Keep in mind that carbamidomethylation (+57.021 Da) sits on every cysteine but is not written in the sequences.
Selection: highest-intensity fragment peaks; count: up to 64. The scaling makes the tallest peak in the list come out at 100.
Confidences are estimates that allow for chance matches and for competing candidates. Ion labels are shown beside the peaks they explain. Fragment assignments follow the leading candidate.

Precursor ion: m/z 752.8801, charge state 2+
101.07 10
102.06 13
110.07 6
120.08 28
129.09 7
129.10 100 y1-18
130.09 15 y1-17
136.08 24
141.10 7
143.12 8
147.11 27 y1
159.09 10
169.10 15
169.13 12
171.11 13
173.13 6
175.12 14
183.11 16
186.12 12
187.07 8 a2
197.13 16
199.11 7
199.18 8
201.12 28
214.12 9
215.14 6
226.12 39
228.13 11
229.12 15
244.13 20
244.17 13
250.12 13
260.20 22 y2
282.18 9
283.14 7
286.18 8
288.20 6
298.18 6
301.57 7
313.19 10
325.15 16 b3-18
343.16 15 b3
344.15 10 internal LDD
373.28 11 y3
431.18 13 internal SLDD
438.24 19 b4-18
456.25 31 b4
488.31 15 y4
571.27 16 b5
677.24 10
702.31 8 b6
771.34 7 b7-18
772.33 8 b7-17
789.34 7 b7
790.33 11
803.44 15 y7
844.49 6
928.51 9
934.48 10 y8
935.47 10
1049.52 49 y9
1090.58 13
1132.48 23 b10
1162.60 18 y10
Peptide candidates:
#1 (ac)-GDKIDMSLDDIIK 99%
Elemental formula: C64H109N15O24S; Explained intensity: 48%; Protein: Uncharacterized protein (DPMN_034340, A0A9D4M7Q1); Location: 2-14; Order not shown by the fragments: G1-K3, L8-D9

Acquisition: The sample analysed here came from Dreissena rostriformis bugensis. Conditions of this sample: material: digestive gland. The proteins had been digested by trypsin. Spectra were acquired on Q Exactive HF-X.